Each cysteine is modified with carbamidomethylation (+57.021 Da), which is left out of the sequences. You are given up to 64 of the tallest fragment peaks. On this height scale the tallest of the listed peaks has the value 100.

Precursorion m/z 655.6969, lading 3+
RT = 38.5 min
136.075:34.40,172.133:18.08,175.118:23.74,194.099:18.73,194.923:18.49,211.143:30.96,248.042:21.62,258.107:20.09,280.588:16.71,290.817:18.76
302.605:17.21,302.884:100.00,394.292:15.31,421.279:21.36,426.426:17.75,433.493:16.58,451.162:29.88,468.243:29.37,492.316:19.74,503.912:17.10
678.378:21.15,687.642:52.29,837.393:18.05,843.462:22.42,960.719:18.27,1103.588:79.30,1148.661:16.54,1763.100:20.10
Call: (+26)-IAPLAEGALPYNLAELQR, low, 40%
Precursor neutral mass: 1964.069 Da
Peak labels:
136.075:34.40 (immonium Y),172.133:18.08 (?),175.118:23.74 (y1),194.099:18.73 (?),194.923:18.49 (?),211.143:30.96 (b2),248.042:21.62 (?),258.107:20.09 (int AEG),280.588:16.71 (?),290.817:18.76 (?)
302.605:17.21 (?),302.884:100.00 (?),394.292:15.31 (?),421.279:21.36 (b4),426.426:17.75 (?),433.493:16.58 (?),451.162:29.88 (?),468.243:29.37 (int PLAEG),492.316:19.74 (b5),503.912:17.10 (?)
678.378:21.15 (b7),687.642:52.29 (?),837.393:18.05 (?),843.462:22.42 (y7),960.719:18.27 (?),1103.588:79.30 (?),1148.661:16.54 (?),1763.100:20.10 (?)

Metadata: The biological material was derived from Mus musculus. Conditions of this sample: genotype: wild type; treatment: anti-DBT antibody pull-down. Protease: trypsin. Instrument and fragmentation method: Q Exactive, HCD.